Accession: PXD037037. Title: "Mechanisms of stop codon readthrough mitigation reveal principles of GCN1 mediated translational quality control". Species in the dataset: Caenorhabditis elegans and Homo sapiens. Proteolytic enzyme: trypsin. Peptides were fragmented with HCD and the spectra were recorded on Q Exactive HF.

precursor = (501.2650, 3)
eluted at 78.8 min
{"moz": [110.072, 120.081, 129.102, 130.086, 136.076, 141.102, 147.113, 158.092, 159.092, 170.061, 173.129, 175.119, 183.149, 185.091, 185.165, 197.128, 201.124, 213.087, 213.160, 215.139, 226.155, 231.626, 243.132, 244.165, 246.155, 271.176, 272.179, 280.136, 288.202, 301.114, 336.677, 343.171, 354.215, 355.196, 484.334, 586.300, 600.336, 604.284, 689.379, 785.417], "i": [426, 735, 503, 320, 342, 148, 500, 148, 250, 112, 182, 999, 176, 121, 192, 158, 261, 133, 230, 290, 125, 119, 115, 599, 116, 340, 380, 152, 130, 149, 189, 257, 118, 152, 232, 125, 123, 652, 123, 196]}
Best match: ARN[Deamidated]FNIGQDIQPK [medium, 80%]; or ARNFN[Deamidated]IGQDIQPK [very low, 15%]
These differ only in where the modification sits.
Source protein: Large ribosomal subunit protein eL8 (rpl-7A, Q966C6); Residues: 37-49; Species: Caenorhabditis elegans
Assignments for the first candidate:
  120.081 imm(F)
  604.284 b5+
  244.165 y2+
  129.102 y1-H2O+
  147.113 y1+
  130.086 y1-NH3+
  343.171 b3+
  785.417 y7+
  355.196 y3-NH3+
  301.114 int. GQD
  226.155 y2-H2O+
  600.336 y5+
  354.215 y3-H2O+